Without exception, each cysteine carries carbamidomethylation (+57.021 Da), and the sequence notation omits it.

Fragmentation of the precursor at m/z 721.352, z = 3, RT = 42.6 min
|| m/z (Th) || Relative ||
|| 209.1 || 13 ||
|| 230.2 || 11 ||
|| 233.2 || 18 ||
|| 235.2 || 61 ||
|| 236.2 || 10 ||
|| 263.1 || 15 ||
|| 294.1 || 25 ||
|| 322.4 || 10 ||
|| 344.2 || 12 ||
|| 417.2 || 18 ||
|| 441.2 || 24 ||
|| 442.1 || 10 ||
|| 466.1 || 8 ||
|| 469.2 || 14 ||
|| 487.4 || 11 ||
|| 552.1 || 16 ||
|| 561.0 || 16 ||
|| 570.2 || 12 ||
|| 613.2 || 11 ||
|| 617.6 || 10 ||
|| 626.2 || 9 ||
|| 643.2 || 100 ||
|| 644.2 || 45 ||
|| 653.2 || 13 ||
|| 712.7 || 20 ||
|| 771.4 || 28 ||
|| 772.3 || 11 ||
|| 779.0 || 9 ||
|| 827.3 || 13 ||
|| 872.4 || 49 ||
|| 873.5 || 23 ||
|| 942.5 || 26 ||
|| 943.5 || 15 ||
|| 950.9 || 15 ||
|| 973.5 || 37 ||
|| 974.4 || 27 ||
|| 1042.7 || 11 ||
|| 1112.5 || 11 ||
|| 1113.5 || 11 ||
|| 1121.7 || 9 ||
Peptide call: YVNTEGEQEAVDTLFYKR (prob. 0.90)
Calculated monoisotopic mass: 2161.0328 Da | Protein: 3-isopropylmalate dehydrogenase (leuB, P05645) | Position in protein: 149-166 | Protein's organism: Bacillus subtilis | Observed mass: 2161.034 Da
Peaks accounted for:
- a2, 235.2
- b2, 263.1
- y3, 466.1
- y4, 613.2
- y6, 827.3
- y7, 942.5
- y7 isotope, 943.5
- y16^2+, 950.9
- y9, 1112.5

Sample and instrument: This one is from Bacillus subtilis subsp. subtilis NCIB 3610 = ATCC 6051 = DSM 10. Recorded for this sample: strain: NCIB 3610; material: pellicle biofilm cells; time: 28 h. Digestion of the proteins employed trypsin. Fragmentation type: HCD. Fragment tolerance: 0.5 m/z.